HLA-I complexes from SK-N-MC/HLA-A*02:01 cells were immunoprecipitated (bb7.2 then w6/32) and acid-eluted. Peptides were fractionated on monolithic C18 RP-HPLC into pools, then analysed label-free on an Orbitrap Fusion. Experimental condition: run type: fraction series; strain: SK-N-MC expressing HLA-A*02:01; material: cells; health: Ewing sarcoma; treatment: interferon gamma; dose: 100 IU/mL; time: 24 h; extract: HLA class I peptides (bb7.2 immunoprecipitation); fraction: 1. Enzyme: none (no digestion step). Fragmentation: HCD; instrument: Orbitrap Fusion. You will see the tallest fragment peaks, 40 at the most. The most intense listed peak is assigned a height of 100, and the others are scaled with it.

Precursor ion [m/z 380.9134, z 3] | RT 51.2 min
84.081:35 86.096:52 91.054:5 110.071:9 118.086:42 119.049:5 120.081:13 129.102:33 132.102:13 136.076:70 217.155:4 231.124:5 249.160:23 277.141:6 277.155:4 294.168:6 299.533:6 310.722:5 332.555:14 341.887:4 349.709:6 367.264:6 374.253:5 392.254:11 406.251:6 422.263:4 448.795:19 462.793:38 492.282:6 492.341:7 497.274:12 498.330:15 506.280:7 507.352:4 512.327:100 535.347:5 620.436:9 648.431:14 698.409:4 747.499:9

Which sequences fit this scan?
YLKHRLIVV, near certain, 99%

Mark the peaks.
84.081 -> imm K-NH3, 86.096 -> imm L/I, 110.071 -> imm H, 118.086 -> y1, 136.076 -> imm Y, 217.155 -> y2, 249.160 -> a2, 277.155 -> b2, 294.168 -> int HR, 349.709 -> b5(2+), 406.251 -> b6(2+), 422.263 -> int KHR, 462.793 -> b7(2+), 512.327 -> b8(2+), 535.347 -> int LKHR, 698.409 -> b5

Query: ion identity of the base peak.
The identity of the m/z 512.327 peak is b8(2+): the first 8 residues (YLKHRLIV), charge 2+.